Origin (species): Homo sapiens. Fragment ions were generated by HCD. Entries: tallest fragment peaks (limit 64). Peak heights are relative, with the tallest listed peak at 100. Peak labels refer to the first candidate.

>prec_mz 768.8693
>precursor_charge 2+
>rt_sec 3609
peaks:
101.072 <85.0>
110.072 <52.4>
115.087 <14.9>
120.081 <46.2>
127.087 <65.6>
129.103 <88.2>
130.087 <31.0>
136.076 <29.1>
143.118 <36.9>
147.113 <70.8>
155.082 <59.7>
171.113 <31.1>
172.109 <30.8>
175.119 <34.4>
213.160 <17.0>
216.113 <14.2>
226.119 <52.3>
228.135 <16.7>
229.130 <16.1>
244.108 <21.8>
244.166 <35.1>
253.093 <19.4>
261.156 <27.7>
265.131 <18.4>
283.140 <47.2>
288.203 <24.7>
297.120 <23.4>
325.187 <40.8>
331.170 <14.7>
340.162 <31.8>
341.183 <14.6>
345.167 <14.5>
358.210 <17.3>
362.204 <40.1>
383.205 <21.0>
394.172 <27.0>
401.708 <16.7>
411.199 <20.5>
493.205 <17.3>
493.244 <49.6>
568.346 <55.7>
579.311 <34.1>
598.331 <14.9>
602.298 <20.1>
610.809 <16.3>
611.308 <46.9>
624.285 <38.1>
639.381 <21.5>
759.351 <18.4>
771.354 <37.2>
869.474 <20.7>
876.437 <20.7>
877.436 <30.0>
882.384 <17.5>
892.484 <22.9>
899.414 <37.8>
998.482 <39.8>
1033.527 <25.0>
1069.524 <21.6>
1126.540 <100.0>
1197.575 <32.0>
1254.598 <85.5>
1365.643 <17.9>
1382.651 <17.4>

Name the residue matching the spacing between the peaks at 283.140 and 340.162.
Here the gap is 57.022, a match for glycine (G) with its residue mass of 57.021.

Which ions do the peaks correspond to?
147.113 y1, 261.156 y2, 362.204 y3, 493.244 y4, 624.285 y5, 771.354 y6, 899.414 y7, 998.482 y8, 1069.524 y9, 1126.540 y10, 1197.575 y11, 1254.598 y12, 1382.651 y13, 155.082 b2, 283.140 b3, 340.162 b4, 411.199 b5, 129.103 y1-H2O, 130.087 y1-NH3, 882.384 y7-NH3, 265.131 b3-H2O, 394.172 b5-NH3, 127.087 a2, 383.205 a5, 143.118 int. AV-CO, 171.113 int. AV, 226.119 int. PQ, 228.135 int. VQ, 101.072 imm. Q, 120.081 imm. F

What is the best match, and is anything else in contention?
  GPQGAGAVQFMMTNK [0.99]

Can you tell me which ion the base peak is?
That peak, m/z 1126.540, is y10: the last 10 residues (GAVQFMMTNK), charge 1+.

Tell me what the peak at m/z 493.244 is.
The peak at m/z 493.244 is y4: the last 4 residues (MTNK), charge 1+.